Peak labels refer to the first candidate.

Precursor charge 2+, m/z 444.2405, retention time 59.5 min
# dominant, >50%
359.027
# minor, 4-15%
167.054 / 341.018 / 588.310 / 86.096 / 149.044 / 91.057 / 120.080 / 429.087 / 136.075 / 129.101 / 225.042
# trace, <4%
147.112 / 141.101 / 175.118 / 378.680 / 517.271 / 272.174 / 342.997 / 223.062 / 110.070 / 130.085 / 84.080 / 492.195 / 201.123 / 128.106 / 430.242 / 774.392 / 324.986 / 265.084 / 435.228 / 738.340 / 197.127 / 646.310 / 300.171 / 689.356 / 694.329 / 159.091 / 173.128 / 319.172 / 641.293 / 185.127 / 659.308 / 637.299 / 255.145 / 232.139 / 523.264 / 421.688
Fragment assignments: 86.096 Imm-L/I | 159.091 Imm-W | 175.118 y1 | 255.145 y2-NH3 | 272.174 y2 | 300.171 b2 | 430.242 y4 | 435.228 p-H2O^2 | 517.271 y5 | 588.310 y6 | 774.392 y7
Assignment: IWASGTPR
Assignment confidence: strong
Mods: none
Calculated mass: 886.4661 Da
Mass error: +0.4 ppm
Cleavages seen: 6 of 7
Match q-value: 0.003
Neutral mass: 886.466 Da
Residues the ladder does not order: G5-T6

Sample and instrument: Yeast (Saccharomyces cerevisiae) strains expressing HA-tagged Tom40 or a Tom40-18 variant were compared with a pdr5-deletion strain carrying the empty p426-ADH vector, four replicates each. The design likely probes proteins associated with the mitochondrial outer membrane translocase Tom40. Experimental condition: organism: Saccharomyces cerevisiae. Proteins were subjected to digestion with trypsin. Ion dissociation was performed by HCD.